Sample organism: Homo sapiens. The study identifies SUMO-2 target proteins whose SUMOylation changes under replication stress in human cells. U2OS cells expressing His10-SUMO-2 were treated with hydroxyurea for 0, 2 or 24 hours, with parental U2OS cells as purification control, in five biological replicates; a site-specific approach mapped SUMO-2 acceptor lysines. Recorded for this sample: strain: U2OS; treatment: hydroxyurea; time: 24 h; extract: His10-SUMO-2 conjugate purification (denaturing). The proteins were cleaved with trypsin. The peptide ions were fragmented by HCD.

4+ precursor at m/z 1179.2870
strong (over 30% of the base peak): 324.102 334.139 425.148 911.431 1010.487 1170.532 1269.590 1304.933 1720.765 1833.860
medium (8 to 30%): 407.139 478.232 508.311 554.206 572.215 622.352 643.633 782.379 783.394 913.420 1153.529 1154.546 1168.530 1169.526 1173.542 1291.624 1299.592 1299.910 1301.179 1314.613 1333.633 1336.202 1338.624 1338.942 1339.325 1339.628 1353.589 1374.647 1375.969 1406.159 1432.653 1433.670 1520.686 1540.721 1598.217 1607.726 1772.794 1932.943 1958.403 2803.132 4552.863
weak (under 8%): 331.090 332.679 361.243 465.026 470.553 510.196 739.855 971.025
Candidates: {"YC[+57.0215]TFQTPDLNMFTFHVDSEHPN[+0.9840]VVLNSSYVC[+57.0215]VEC[+57.0215]NFLTK": 0.50, "YC[+57.0215]TFQTPDLNMFTFHVDSEHPNVVLNSSYVC[+57.0215]VEC[+57.0215]NFLTK as its M+1 isotope": 0.15, "YC[+57.0215]TFQTPDLN[+0.9840]MFTFHVDSEHPNVVLNSSYVC[+57.0215]VEC[+57.0215]NFLTK": 0.10, "YC[+57.0215]TFQ[+0.9840]TPDLNMFTFHVDSEHPNVVLNSSYVC[+57.0215]VEC[+57.0215]NFLTK": 0.10}
From protein: Zinc fingers and homeoboxes protein 1 (ZHX1, Q9UKY1) | Residues: 74-112
Fragment ions (first sequence):
ion	m/z
y3	361.243
y4	508.311
y5	622.352
y6	782.379
y7	911.431
y8	1010.487
y9	1170.532
y10	1269.590
y11	1432.653
y14	1720.765
y15	1833.860
y16	1932.943
y24^2	1406.159
y34^3	1338.942
b2	324.102
b3	425.148
b4	572.215
b27^2	1598.217
b30^2	1772.794
b3-18	407.139
b4-18	554.206
TFQT internal	478.232